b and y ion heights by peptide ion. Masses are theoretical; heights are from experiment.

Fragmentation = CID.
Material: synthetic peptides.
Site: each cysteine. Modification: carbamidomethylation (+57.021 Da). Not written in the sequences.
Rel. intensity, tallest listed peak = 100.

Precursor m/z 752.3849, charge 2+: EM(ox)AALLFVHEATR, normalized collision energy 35
276.167 3 y2
277.085 3 b2
347.204 10 y3
348.122 4 b3
419.159 6 b4
430.225 1 y7++
476.246 19 y4
486.767 6 y8++
532.244 11 b5
543.309 6 y9++
578.827 4 y10++
579.287 3 b10++
613.305 62 y5
614.346 33 y11++
614.805 33 b11++
645.328 12 b6
665.329 1 b12++
687.864 13 y12++
712.374 56 y6
792.396 8 b7
859.442 100 y7
891.464 11 b8
972.526 71 y8
1028.523 10 b9
1085.610 38 y9
1156.647 11 y10
1157.566 10 b10
1227.684 15 y11
1228.603 9 b11
1329.651 4 b12
1374.720 1 y12

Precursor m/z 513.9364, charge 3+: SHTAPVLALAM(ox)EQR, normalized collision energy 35
175.119 7 y1
199.095 1 b4++
225.098 1 b2
247.622 1 b5++
290.131 2 y4++
297.156 1 b6++
303.178 11 y2
325.650 12 y5++
326.146 12 b3
353.698 9 b7++
382.192 21 y6++
389.216 60 b8++
397.183 2 b4
417.711 11 y7++
432.220 18 y3
445.758 100 b9++
474.253 7 y8++
481.277 43 b10++
554.795 20 b11++
572.313 1 y10++
579.255 41 y4
593.304 8 b6
619.316 18 b12++
650.293 61 y5
658.356 3 y12++
683.345 35 b13++
706.388 13 b7
726.885 2 y13++
763.377 15 y6
777.425 39 b8
834.414 6 y7
890.509 7 b9
947.498 1 y8
961.547 2 b10
1108.582 1 b11

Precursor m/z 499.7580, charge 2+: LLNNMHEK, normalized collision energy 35
147.113 2 y1
227.175 21 b2
276.155 9 y2
341.218 5 b3
362.184 1 b6++
386.674 27 y6++
413.214 16 y3
426.705 5 b7++
443.216 32 y7++
455.261 9 b4
544.255 8 y4
586.302 6 b5
658.298 16 y5
723.361 17 b6
772.341 100 y6
852.403 13 b7
885.425 8 y7

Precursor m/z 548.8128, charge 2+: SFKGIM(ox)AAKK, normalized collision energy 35
235.108 4 b2
267.158 1 b5++
275.208 4 y2
339.204 1 y6++
346.245 2 y3
363.203 4 b3
367.715 1 y7++
376.194 1 b7++
411.713 1 b8++
417.282 7 y4
420.224 14 b4
431.763 59 y8++
475.760 4 b9++
505.297 13 y9++
533.308 19 b5
564.317 11 y5
677.401 10 y6
680.344 4 b6
734.423 100 y7
751.381 5 b7
822.418 24 b8
862.518 22 y8
950.513 38 b9
1009.586 1 y9

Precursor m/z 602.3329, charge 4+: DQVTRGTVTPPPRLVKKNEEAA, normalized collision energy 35
244.093 7 b2
290.135 1 y3
296.831 1 y8+++
300.659 1 b5++
329.169 1 b6++
331.161 1 y6++
334.526 1 y9+++
343.161 2 b3
379.693 1 b7++
386.559 1 y10+++
395.209 1 y7++
419.177 1 y4
429.227 3 b8++
444.209 1 b4
451.261 1 y12+++
469.256 1 b13+++
479.751 10 b9++
483.612 19 y13+++
506.951 1 b14+++
517.295 15 y14+++
528.278 1 b10++
533.220 1 y5
539.974 1 b15+++
550.318 2 y15+++
579.336 1 y10++
582.672 3 b16+++
625.371 1 b17+++
627.862 1 y11++
655.041 2 y18+++
657.331 1 b6
661.315 1 y6
663.385 1 b18+++
676.388 10 y12++
688.724 33 y19+++
703.381 1 b13++
721.746 100 y20+++
724.915 75 y13++
758.379 5 b7
773.092 2 b21+++
775.438 33 y14++
789.410 1 y7
809.457 1 b15++
824.973 5 y15++
857.448 6 b8
875.497 1 y16++
888.479 1 y8
904.007 1 y17++
937.552 1 b17++
958.495 3 b9
982.058 1 y18++
994.574 1 b18++
1001.563 1 y9
1032.582 1 y19++
1055.548 1 b10
1059.095 1 b19++
1157.664 1 y10
1254.716 1 y11

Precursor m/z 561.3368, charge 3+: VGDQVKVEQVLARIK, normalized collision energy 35
157.097 1 b2
244.171 3 y4++
260.197 1 y2
272.124 5 b3
300.713 9 y5++
314.177 1 b6++
350.247 4 y6++
363.711 1 b7++
400.183 6 b4
414.277 5 y7++
416.298 5 y3
428.232 3 b8++
478.798 6 y8++
487.335 35 y4
492.261 11 b9++
499.251 11 b5
528.332 49 y9++
541.796 10 b10++
592.380 13 y10++
598.338 3 b11++
600.419 62 y5
627.346 3 b6
633.856 2 b12++
641.914 16 y11++
699.488 24 y6
705.943 21 y12++
711.907 6 b13++
726.414 5 b7
763.457 45 y13++
768.449 15 b14++
791.967 100 y14++
827.546 6 y7
855.457 9 b8
956.589 1 y8
983.516 13 b9
1055.657 1 y9
1082.584 6 b10
1183.752 1 y10
1195.668 1 b11
1282.821 1 y11

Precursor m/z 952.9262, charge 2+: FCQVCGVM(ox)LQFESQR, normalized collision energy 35
303.178 3 y2
308.106 8 b2
390.210 32 y3
436.165 16 b3
454.235 1 y7++
519.252 30 y4
527.753 1 y8++
535.233 23 b4
577.287 1 y9++
666.321 83 y5
685.813 5 y11++
695.264 15 b5
735.347 5 y12++
752.285 5 b6
794.379 49 y6
799.377 27 y13++
851.354 45 b7
879.392 7 y14++
907.463 49 y7
998.389 19 b8
1054.499 88 y8
1111.473 32 b9
1153.567 13 y9
1210.589 66 y10
1239.532 45 b10
1370.619 100 y11
1386.600 22 b11
1469.688 25 y12
1515.643 27 b12
1597.746 5 y13
1602.675 4 b13
1730.734 7 b14

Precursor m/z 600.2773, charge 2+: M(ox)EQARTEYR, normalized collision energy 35
175.119 1 y1
277.085 1 b2
338.182 22 y2
362.690 1 y5++
398.209 1 y6++
405.144 1 b3
431.690 1 b7++
462.238 3 y7++
467.225 1 y3
476.181 1 b4
513.221 1 b8++
526.760 1 y8++
568.273 100 y4
632.282 1 b5
733.330 1 b6
795.411 1 y6
862.372 18 b7
1025.436 1 b8

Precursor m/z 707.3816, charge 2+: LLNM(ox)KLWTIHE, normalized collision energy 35
227.175 7 b2
285.119 61 y2
341.218 10 b3
343.169 2 y5++
365.220 3 b6++
398.203 16 y3
458.260 4 b7++
463.758 4 y7++
488.254 12 b4
499.251 51 y4
537.276 9 y8++
565.326 6 b9++
594.298 100 y9++
616.349 18 b5
633.855 100 b10++
650.840 37 y10++
685.330 86 y5
729.433 25 b6
798.414 35 y6
915.512 49 b7
926.509 27 y7
1016.560 19 b8
1073.545 14 y8
1129.644 84 b9
1187.588 19 y9
1266.703 3 b10
1300.672 1 y10

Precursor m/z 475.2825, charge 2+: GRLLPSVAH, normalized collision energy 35
156.077 37 y1
207.111 1 y4++
214.130 2 b2
227.114 17 y2
255.637 1 y5++
269.179 1 b5++
312.695 1 b6++
326.182 2 y3
327.214 1 b3
362.229 2 b7++
368.721 1 y7++
397.748 3 b8++
413.214 2 y4
440.298 15 b4
446.772 1 y8++
510.267 14 y5
537.351 1 b5
623.351 1 y6
624.383 5 b6
723.451 28 b7
736.435 4 y7
794.488 100 b8

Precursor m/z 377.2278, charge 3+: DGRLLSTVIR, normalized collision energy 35
165.082 1 b3++
173.056 4 b2
175.119 4 y1
194.139 6 y3++
221.624 1 b4++
244.663 22 y4++
278.166 50 b5++
288.179 100 y5++
288.203 100 y2
321.682 22 b6++
329.157 9 b3
344.721 4 y6++
372.206 1 b7++
387.271 45 y3
401.263 1 y7++
421.740 32 b8++
442.241 6 b4
478.282 4 b9++
479.314 2 y8++
488.319 30 y4
507.825 2 y9++
555.325 31 b5
575.351 39 y5
642.357 12 b6
688.435 1 y6
743.405 6 b7
842.473 1 b8

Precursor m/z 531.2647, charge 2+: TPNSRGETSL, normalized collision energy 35
199.108 7 b2
219.134 19 y2
307.156 1 b6++
313.151 1 b3
320.182 8 y3
371.678 12 b7++
375.193 2 y7++
400.183 5 b4
422.201 11 b8++
432.215 10 y8++
465.717 28 b9++
480.741 100 y9++
506.246 2 y5
556.284 9 b5
613.305 3 b6
662.347 5 y6
742.348 33 b7
749.379 15 y7
843.396 29 b8
863.422 28 y8
930.428 9 b9
960.474 4 y9

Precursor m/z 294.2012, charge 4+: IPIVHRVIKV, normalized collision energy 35
118.086 1 y1
180.136 1 y3++
205.483 1 y5+++
211.144 1 b2
239.490 1 b6+++
246.181 1 y2
251.169 1 y6+++
272.513 1 b7+++
280.681 1 b5++
307.721 1 y5++
310.208 1 b8+++
321.887 2 y8+++
324.228 1 b3
354.238 100 y9+++
358.732 3 b6++
359.265 3 y3
376.250 1 y6++
408.266 1 b7++
425.785 4 y7++
458.334 1 y4
464.808 1 b8++
482.327 1 y8++
530.853 1 y9++
614.435 1 y5
751.494 1 y6